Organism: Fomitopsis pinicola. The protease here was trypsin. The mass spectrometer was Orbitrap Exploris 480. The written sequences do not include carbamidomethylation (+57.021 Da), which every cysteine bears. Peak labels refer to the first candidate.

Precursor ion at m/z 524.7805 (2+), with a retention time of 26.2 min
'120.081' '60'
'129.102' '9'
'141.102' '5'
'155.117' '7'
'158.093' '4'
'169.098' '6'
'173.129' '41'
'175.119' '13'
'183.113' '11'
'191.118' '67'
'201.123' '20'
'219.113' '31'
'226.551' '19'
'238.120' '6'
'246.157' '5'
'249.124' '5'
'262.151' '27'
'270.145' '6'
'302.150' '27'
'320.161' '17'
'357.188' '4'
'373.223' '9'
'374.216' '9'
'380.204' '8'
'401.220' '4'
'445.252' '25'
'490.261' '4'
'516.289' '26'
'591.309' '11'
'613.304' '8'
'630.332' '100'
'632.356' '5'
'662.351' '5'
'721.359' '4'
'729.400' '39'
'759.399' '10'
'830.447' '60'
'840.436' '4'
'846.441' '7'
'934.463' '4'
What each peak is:
  175.119 y1 +R
  246.157 y2 +A
  374.216 y3 +Q
  445.252 y4 +A
  516.289 y5 +A
  630.332 y6 +N
  729.400 y7 +V
  830.447 y8 +T
  219.113 b2 +AF
  320.161 b3 +T
  158.093 y1-17
  357.188 y3-17
  613.304 y6-17
  302.150 b3-18
  401.220 b4-18
  191.118 a2
  173.129 internal TV-28
  183.113 internal TV-18
  201.123 internal TV
  249.124 internal FT
  120.081 imm(F)
Best match: AFTVNAAQAR [confident, 99%]
Formula: C45H73N15O14
Calculated monoisotopic mass: 1047.5461 Da
Mass error: +0.3 ppm
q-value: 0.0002
From protein: D-xylose 1-dehydrogenase (NADP(+), D-xylono-1,5-lactone-forming) (FOMPIDRAFT_153473, S8G5G5)
Protein positions: 112-121
Measured neutral mass: 1047.546 Da
Residues whose order the peaks leave open: A1-F2